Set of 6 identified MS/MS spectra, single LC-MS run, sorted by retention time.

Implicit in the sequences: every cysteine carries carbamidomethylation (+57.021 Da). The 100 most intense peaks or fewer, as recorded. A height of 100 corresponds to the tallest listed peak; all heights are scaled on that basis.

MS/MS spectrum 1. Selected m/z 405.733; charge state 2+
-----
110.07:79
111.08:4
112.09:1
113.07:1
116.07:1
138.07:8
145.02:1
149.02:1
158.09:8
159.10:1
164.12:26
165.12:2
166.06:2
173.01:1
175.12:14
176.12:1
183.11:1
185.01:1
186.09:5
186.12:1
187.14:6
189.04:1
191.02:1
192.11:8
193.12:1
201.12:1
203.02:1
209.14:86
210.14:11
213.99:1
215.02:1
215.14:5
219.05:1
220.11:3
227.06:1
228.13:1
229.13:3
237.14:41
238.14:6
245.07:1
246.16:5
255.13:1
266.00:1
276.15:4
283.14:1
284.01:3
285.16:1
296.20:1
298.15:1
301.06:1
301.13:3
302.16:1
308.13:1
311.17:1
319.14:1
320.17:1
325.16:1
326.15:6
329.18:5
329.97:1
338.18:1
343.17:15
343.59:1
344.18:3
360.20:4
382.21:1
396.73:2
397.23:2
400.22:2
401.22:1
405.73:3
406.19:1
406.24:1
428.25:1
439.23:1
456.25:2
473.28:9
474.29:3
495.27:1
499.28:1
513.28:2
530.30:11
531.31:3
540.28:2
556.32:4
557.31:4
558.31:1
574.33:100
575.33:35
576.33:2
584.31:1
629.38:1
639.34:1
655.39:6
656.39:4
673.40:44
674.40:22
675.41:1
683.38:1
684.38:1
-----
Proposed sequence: HVTINAR
Confidence: 99%
Share of listed intensity explained: 83%
From protein: Drebrin-like protein (DBNL, Q9UJU6)
Peak identities:
110.07	imm. H
111.08	imm. H 13C
112.09	imm. R-NH3
158.09	y1-NH3
159.10	y1-NH3 13C
175.12	y1
176.12	y1 13C
183.11	internal VT-H2O
186.09	internal NA
187.14	internal TI-CO
201.12	internal VT
209.14	a2
210.14	a2 13C
215.14	internal TI
228.13	internal IN
229.13	y2-NH3
237.14	b2
238.14	b2 13C
246.16	y2
311.17	internal TIN-H2O
320.17	b3-H2O
329.18	internal TIN
338.18	b3
343.17	y3-NH3
344.18	y3-NH3 13C
360.20	y3
396.73	parent-H2O 2+
397.23	parent-H2O 2+ 13C
400.22	internal TINA
401.22	internal TINA 13C
405.73	parent 2+
406.24	parent 2+ 13C
428.25	internal VTIN
456.25	y4-NH3
473.28	y4
474.29	y4 13C
556.32	y5-H2O
557.31	y5-NH3
558.31	y5-NH3 13C
574.33	y5
575.33	y5 13C
576.33	y5 13C2
655.39	y6-H2O
673.40	y6
674.40	y6 13C
675.41	y6 13C2

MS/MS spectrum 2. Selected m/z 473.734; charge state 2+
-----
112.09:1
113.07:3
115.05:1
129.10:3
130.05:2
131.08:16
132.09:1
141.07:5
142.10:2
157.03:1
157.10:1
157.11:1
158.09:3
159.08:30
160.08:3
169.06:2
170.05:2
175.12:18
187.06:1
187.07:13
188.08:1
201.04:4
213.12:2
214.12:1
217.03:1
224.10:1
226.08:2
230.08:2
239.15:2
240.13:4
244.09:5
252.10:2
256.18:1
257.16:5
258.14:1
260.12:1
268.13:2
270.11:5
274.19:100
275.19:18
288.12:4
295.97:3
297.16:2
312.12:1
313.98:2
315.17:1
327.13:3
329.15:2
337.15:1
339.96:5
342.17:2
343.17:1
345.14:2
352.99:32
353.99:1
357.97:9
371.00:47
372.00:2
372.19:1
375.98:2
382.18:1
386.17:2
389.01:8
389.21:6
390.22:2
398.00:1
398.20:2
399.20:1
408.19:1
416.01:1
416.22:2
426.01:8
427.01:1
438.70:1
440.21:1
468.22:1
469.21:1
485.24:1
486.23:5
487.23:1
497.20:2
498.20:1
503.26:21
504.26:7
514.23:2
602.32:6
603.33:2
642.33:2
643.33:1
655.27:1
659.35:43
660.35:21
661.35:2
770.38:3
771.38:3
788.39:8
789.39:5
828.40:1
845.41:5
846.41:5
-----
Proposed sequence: TGEGVNDVR
Confidence: 99%
Share of listed intensity explained: 69%
From protein: Drebrin-like protein (DBNL, Q9UJU6)
Peak identities:
112.09	imm. R-NH3
129.10	internal GV-CO
131.08	a2
132.09	a2 13C
141.07	b2-H2O
157.10	internal GV
157.11	y1-H2O
158.09	y1-NH3
159.08	b2
160.08	b2 13C
169.06	internal GE-H2O
175.12	y1
187.07	internal GE
188.08	internal GE 13C
214.12	internal VN
226.08	internal GEG-H2O
230.08	internal ND
244.09	internal GEG
256.18	y2-H2O
257.16	y2-NH3
260.12	a3
270.11	b3-H2O
274.19	y2
275.19	y2 13C
288.12	b3
327.13	b4-H2O
329.15	internal VND
345.14	b4
372.19	y3-NH3
386.17	internal GVND
389.21	y3
390.22	y3 13C
486.23	y4-NH3
487.23	y4-NH3 13C
503.26	y4
504.26	y4 13C
602.32	y5
603.33	y5 13C
642.33	y6-NH3
643.33	y6-NH3 13C
655.27	b7-H2O
659.35	y6
660.35	y6 13C
661.35	y6 13C2
770.38	y7-H2O
788.39	y7
789.39	y7 13C
845.41	y8
846.41	y8 13C

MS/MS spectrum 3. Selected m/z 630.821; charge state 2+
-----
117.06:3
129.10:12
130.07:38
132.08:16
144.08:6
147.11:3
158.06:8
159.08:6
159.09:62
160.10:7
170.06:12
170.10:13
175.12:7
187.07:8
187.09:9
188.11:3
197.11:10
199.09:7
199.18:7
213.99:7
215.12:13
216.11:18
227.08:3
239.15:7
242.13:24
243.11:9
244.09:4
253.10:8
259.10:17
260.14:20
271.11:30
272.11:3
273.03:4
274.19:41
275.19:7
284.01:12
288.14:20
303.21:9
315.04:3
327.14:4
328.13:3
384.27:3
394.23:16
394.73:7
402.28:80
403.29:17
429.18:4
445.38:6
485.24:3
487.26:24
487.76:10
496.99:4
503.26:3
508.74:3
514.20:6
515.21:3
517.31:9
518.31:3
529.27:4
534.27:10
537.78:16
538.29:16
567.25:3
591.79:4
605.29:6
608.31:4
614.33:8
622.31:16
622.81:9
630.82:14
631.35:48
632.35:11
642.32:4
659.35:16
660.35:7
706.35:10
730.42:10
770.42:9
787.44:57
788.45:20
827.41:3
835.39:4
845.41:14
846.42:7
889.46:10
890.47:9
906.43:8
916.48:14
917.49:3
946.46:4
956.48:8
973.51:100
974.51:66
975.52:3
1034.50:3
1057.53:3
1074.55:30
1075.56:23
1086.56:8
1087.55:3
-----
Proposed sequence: WTGEGVNDVRK
Confidence: 99%
Share of listed intensity explained: 56%
From protein: Drebrin-like protein (DBNL, Q9UJU6)
Peak identities:
129.10	y1-H2O
147.11	y1
159.08	internal TG
159.09	imm. W
160.10	imm. W 13C
187.07	internal GE
244.09	internal GEG
260.14	a2
288.14	b2
303.21	y2
327.14	b3-H2O
384.27	y3-H2O
394.23	y7 2+
394.73	y7 2+ 13C
402.28	y3
403.29	y3 13C
485.24	internal NDVR
487.26	y9 2+
487.76	y9 2+ 13C
517.31	y4
518.31	y4 13C
529.27	y10-NH3 2+
537.78	y10 2+
614.33	y5-NH3
622.31	parent-NH3 2+
622.81	parent-NH3 2+ 13C
630.82	parent 2+
730.42	y6
770.42	y7-NH3
787.44	y7
788.45	y7 13C
916.48	y8
956.48	y9-NH3
973.51	y9
974.51	y9 13C
975.52	y9 13C2
1057.53	y10-NH3
1074.55	y10
1075.56	y10 13C

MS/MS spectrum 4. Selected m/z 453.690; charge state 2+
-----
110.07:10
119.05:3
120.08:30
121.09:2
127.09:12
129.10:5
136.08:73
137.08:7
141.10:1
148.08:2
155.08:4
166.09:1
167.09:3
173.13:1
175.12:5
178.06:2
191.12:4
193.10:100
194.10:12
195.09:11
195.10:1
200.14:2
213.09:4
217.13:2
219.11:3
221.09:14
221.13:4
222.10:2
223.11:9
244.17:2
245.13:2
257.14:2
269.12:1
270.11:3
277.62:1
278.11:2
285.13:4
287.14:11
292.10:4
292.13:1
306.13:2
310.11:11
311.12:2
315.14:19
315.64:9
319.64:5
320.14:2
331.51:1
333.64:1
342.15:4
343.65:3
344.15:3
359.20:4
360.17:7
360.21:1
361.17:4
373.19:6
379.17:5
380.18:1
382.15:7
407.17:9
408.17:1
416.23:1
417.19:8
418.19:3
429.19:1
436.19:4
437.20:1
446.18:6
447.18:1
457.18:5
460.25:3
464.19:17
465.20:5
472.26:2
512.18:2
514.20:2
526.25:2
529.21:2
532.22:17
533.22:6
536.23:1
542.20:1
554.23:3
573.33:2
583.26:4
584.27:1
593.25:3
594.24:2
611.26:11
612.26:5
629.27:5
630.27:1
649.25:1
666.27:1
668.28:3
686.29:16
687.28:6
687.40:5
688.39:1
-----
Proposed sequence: GYGPDGHFG
Confidence: 99%
Share of listed intensity explained: 73%
From protein: Drebrin-like protein (DBNL, Q9UJU6)
Peak identities:
110.07	imm. H
120.08	imm. F
121.09	imm. F 13C
127.09	internal GP-CO
136.08	imm. Y
137.08	imm. Y 13C
155.08	internal GP
167.09	internal GH-CO
193.10	a2
194.10	a2 13C
195.09	internal GH
195.10	a2 13C2
213.09	internal PD
221.09	b2
222.10	b2 13C
223.11	y2
257.14	internal HF-CO
270.11	internal GPD
278.11	b3
285.13	internal HF
306.13	y6-H2O 2+
310.11	internal DGH
311.12	internal DGH 13C
315.14	y6 2+
315.64	y6 2+ 13C
333.64	b7-H2O 2+
342.15	y3-H2O
343.65	y7 2+
360.17	y3
407.17	b8-H2O 2+
417.19	y4
418.19	y4 13C
457.18	internal DGHF
514.20	y5-H2O
529.21	b6-H2O
532.22	y5
533.22	y5 13C
554.23	internal PDGHF
611.26	y6-H2O
612.26	y6-H2O 13C
629.27	y6
630.27	y6 13C
666.27	b7-H2O
668.28	y7-H2O
686.29	y7

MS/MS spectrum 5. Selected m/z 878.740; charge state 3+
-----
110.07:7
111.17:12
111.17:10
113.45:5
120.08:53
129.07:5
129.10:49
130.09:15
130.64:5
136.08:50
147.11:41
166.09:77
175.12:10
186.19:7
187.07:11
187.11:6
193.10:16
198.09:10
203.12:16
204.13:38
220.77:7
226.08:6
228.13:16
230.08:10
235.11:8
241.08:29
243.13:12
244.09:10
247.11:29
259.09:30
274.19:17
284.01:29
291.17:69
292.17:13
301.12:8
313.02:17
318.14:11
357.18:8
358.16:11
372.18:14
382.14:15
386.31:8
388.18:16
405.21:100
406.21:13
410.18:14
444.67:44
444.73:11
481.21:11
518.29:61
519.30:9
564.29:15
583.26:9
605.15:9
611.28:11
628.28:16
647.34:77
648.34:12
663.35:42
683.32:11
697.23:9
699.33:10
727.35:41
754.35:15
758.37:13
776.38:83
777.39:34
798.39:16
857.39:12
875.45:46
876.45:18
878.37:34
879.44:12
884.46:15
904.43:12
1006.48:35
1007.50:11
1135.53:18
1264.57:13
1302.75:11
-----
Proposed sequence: [+43.0058]-SNDIRVAGTGEGGLEEMVEELNSGK
Confidence: 90%
Share of listed intensity explained: 47%
From protein: Drebrin-like protein (DBNL, Q9UJU6)
Peak identities:
129.10	y1-H2O
130.09	y1-NH3
147.11	y1
187.11	y2-NH3
204.13	y2
226.08	internal GEG-H2O
228.13	internal VAG
244.09	internal GEG
291.17	y3
292.17	y3 13C
301.12	internal GEGG
358.16	internal VEE
372.18	internal LEE
388.18	y4-NH3
405.21	y4
406.21	y4 13C
518.29	y5
519.30	y5 13C
647.34	y6
648.34	y6 13C
758.37	y7-H2O
776.38	y7
777.39	y7 13C
875.45	y8
1006.48	y9
1135.53	y10
1264.57	y11

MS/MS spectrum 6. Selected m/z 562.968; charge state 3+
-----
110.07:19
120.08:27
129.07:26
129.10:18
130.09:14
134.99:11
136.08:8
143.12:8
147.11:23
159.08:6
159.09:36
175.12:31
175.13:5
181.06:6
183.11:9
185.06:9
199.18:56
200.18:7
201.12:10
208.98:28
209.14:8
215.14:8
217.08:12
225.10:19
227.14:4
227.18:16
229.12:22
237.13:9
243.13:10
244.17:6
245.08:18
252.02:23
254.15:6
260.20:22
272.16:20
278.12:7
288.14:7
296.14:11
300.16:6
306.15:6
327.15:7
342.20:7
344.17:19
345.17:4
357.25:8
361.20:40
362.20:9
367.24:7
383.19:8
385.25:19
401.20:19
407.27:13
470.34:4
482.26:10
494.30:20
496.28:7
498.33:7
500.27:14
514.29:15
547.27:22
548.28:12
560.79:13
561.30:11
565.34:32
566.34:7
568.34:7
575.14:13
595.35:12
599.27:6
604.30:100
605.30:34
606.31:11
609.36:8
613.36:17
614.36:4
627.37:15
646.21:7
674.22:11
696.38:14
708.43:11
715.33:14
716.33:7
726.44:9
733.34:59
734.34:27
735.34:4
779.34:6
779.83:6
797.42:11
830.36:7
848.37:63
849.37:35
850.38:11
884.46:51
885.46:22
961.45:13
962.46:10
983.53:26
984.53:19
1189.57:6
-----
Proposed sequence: LITGIEVIDEGWWR
Confidence: 99%
Share of listed intensity explained: 49%
From protein: Drebrin-like protein (DBNL, Q9UJU6)
Peak identities:
159.09	imm. W
175.12	y1
199.18	a2
200.18	a2 13C
227.18	b2
254.15	internal ITG-H2O
272.16	internal ITG
300.16	internal GIE
342.20	internal IEV
344.17	y2-NH3
345.17	y2-NH3 13C
357.25	a4
361.20	y2
362.20	y2 13C
367.24	b4-H2O
385.25	b4
401.20	internal TGIE
470.34	a5
498.33	b5
547.27	y3
548.28	y3 13C
604.30	y4
605.30	y4 13C
609.36	b6-H2O
627.37	b6
708.43	b7-H2O
715.33	y5-H2O
716.33	y5-H2O 13C
726.44	b7
733.34	y5
734.34	y5 13C
830.36	y6-H2O
848.37	y6
849.37	y6 13C
850.38	y6 13C2
961.45	y7
962.46	y7 13C
1189.57	y9

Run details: The material is from Homo sapiens. Which fragmentation method? HCD.